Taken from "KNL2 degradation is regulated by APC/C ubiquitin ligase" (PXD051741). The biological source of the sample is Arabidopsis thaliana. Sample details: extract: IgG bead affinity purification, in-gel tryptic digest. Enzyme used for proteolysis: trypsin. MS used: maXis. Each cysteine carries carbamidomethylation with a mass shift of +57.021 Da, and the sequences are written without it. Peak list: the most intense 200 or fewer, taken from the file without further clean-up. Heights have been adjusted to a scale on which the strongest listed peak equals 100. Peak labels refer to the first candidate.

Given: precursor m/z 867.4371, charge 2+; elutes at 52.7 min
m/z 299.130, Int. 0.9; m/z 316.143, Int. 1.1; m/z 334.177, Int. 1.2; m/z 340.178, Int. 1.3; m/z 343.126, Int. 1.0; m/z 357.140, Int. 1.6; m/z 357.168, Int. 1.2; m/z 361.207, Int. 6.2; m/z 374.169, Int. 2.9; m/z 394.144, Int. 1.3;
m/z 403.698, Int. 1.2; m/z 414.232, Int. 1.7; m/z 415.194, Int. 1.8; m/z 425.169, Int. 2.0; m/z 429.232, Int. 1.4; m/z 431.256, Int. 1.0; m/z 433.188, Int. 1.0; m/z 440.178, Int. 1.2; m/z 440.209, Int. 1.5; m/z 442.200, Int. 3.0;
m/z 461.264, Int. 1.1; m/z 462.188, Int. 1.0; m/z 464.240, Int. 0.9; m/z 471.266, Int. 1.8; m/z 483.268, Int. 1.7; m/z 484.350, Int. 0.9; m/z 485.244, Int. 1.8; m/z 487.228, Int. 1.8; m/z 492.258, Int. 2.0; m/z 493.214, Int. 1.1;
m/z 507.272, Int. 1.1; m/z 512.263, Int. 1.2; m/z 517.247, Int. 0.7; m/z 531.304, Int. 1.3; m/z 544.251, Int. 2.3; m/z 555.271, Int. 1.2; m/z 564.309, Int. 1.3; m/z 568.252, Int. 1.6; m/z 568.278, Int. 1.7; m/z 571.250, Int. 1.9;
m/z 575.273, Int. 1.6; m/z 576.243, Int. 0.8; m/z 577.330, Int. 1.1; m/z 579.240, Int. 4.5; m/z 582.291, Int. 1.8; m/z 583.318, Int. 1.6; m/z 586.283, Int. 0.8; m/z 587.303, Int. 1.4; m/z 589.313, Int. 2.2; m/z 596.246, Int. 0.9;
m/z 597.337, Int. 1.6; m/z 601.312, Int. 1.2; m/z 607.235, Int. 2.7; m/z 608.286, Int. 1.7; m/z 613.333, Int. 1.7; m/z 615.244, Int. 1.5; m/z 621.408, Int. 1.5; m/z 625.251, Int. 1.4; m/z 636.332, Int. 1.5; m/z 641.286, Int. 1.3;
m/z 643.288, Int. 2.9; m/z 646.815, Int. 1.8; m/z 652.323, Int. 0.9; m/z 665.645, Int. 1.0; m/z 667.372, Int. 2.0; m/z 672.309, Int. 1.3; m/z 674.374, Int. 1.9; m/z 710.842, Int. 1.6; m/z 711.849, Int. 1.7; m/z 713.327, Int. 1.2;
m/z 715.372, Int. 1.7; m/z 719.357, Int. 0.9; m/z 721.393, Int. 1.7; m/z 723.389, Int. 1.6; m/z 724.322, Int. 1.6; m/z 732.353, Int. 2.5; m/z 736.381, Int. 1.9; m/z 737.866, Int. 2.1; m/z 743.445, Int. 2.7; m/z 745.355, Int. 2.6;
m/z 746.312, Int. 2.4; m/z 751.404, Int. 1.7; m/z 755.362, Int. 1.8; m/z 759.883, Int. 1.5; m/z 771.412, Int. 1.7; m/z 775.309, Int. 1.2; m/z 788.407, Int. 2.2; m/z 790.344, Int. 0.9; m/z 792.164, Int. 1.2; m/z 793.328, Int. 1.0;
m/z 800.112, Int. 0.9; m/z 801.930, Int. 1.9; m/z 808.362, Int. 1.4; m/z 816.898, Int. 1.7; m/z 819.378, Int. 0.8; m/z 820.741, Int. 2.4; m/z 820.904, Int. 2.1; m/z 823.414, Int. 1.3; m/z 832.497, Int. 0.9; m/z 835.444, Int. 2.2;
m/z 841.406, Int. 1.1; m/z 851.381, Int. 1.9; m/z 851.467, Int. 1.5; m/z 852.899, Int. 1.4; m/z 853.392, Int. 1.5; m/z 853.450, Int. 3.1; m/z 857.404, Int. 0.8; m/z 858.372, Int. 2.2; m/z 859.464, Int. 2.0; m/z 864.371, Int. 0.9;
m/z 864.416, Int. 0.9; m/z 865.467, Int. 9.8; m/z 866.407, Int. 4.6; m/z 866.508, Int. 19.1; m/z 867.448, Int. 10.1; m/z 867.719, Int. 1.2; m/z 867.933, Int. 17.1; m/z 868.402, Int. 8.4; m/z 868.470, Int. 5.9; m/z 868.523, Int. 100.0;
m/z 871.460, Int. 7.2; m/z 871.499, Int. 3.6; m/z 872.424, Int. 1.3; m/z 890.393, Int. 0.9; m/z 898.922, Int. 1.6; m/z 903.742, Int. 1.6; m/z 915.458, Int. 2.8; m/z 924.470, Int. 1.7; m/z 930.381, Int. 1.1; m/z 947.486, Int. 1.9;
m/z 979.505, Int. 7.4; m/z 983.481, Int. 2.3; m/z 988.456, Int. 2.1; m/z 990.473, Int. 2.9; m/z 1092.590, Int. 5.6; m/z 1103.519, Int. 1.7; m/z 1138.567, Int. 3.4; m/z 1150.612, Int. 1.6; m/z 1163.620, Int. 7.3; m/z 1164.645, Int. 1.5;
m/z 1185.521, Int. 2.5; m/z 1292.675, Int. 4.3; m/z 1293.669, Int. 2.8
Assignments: y3 +VDK at 361.207; y5 +DI at 589.313; y7 +YL at 865.467; y8 +N at 979.505; y9 +L at 1092.590; y10 +A at 1163.620; y11 +E at 1292.675; b5 at 442.200; b6 +E at 571.250; b8 +AL at 755.362; y15-NH3++ at 823.414; b5-NH3 at 425.169; b7-NH3 at 625.251; b9-H2O at 851.381; y11 isotope at 1293.669
Proposed peptide: AGANQEALNYLDIVDK
How sure: 90%
PTMs: none
Theoretical neutral mass: 1732.8632 Da